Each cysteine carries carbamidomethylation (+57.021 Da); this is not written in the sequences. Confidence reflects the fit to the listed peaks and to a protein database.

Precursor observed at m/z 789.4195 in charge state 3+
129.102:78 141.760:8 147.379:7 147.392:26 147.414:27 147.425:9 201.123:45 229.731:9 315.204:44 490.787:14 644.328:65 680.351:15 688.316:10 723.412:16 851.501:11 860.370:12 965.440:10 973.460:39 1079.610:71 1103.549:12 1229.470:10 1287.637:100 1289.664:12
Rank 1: DIKPKPTEVAPSTSDEDKLPAK - uncertain, 60%
Precursor neutral mass: 2365.237 Da
Ions assigned: y(12) at 1287.637, y(1)-H2O at 129.102, b(10) at 1079.610, y(12)^2 at 644.328, a(2) at 201.123, y(3) at 315.204, y(10) at 1103.549

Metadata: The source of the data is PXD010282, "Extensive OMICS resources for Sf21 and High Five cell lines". The study's record names Spodoptera frugiperda and Trichoplusia ni. Conditions of this sample: strain: High Five; material: cells; extract: tryptic peptides, high pH reversed-phase prefractionated; method: MaxQuant Andromeda peak list, HCD FTMS. Digest: trypsin. Where isotope peaks gave a fragment's charge, it was converted to its singly charged m/z.